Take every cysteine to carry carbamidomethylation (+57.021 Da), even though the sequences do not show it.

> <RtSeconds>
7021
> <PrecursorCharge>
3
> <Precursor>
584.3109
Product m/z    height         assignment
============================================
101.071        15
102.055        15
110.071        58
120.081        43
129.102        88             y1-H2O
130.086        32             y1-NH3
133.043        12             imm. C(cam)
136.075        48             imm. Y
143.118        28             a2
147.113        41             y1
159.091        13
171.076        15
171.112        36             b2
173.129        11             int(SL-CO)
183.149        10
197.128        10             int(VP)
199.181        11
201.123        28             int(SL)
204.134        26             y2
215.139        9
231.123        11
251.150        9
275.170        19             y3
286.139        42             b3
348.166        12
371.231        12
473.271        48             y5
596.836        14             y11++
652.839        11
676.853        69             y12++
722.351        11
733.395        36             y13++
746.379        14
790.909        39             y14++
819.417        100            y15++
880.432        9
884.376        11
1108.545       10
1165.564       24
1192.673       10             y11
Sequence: LGDICTSLRYVPTAGK
Est. probability: 99%
Mods: only the fixed ones
Elemental formula: C76H127N21O24S
Precursor error: +1.4 ppm
Intensity explained: 69%
Bonds covered: 9 of 15
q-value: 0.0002
Protein: Synaptotagmin-2 (SYT2, Q8N9I0)
Measured neutral mass: 1749.911 Da
Residues whose order the peaks leave open: T6-V11, P12-T13

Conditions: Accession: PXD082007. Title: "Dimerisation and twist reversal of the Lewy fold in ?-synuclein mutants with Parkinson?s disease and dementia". Derived from Homo sapiens. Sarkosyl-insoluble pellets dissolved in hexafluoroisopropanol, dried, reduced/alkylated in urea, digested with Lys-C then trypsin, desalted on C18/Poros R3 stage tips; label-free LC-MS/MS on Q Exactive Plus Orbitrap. The sample: material: brain; extract: sarkosyl-insoluble fraction; method: label-free LC-MS/MS, Q Exactive Plus. The enzyme used for digestion was trypsin. How were the ions fragmented? By HCD.